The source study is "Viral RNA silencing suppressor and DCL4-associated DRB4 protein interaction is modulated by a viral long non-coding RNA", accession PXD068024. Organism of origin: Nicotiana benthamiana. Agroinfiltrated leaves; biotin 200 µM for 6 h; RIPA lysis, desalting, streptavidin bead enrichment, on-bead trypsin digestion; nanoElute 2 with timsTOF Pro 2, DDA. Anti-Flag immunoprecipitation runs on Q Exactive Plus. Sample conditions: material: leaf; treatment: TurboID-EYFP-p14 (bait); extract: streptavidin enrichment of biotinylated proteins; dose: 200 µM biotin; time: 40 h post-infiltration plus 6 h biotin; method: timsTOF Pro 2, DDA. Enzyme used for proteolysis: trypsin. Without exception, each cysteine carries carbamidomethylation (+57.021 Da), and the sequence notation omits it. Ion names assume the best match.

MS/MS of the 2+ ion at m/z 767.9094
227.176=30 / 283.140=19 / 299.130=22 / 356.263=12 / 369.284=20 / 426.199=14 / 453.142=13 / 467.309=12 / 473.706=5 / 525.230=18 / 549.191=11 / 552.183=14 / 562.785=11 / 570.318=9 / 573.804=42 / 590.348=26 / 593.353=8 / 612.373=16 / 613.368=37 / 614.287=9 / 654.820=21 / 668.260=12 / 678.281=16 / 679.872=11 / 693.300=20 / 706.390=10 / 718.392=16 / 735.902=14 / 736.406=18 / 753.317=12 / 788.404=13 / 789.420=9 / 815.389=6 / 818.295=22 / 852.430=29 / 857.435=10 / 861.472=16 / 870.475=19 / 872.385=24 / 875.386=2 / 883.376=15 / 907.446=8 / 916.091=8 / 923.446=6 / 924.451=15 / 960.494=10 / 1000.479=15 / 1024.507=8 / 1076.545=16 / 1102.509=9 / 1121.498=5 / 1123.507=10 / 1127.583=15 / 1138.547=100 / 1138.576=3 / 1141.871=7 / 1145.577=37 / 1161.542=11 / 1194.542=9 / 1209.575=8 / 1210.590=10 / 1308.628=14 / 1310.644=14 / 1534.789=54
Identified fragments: y5 (590.35), y7 (852.43), y8 (923.45), y9 (1024.51), y10 (1138.55), y11 (1209.58), y12 (1308.63), y12++ (654.82), b2 (227.18), b6 (612.37), b11 (1161.54), y3-H2O (356.26), y9-CH4SO (960.49), y10-NH3 (1121.50), y11-CH4SO (1145.58)
Peptide matches:
1. ILVANTAM(ox)DTDKVK (confidence 99%)
Modified residues: oxidation on M8
Elemental formula: C65H115N17O23S
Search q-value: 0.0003
Neutral mass: 1533.804 Da
Order not shown by the fragments: M8-D9, T10-D11, K12-K14